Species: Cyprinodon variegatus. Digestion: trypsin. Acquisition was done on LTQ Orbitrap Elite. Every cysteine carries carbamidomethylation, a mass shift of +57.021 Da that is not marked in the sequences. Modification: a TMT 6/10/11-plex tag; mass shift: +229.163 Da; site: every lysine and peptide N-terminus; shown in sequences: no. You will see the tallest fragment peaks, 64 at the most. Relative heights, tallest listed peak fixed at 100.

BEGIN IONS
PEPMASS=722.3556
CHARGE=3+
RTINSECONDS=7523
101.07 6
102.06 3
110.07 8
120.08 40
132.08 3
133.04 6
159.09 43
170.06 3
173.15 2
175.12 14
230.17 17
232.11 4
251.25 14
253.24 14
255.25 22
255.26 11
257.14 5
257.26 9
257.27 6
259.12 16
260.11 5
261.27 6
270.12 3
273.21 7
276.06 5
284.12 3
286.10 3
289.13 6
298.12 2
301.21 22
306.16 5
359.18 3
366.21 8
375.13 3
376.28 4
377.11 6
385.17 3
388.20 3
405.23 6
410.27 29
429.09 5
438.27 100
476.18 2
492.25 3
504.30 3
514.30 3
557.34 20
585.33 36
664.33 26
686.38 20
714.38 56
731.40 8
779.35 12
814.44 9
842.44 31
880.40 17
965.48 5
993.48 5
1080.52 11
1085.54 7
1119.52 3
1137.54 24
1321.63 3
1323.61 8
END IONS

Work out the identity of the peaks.
  175.12 y1
  306.16 y2
  405.23 y3
  504.30 y4
  664.33 y5
  779.35 y6
  880.40 y7
  993.48 y8
  1080.52 y9
  1137.54 y10
  1323.61 y11
  301.21 b1
  438.27 b2
  585.33 b3
  714.38 b4
  842.44 b5
  1085.54 b7
  289.13 y2-NH3
  388.20 y3-NH3
  1119.52 y10-H2O
  273.21 a1
  410.27 a2
  557.34 a3
  686.38 a4
  814.44 a5
  232.11 internal CV-CO
  260.11 internal CV
  276.06 internal DC
  359.18 internal CVV
  375.13 internal DCV
  377.11 internal TDC
  476.18 internal TDCV
  101.07 imm Q
  102.06 imm E
  110.07 imm H
  120.08 imm F
  133.04 imm C(cam)
  159.09 imm W
  230.17 cleaved tag

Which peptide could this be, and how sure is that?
{"AHFEQWGSLTDCVVMR": "99%"}

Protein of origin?
Heterogeneous nuclear ribonucleoprotein A3 (A0A3Q2G266), residues 43 to 58 (other genes whose proteins hold it: 1).

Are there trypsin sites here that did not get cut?
No missed cleavages.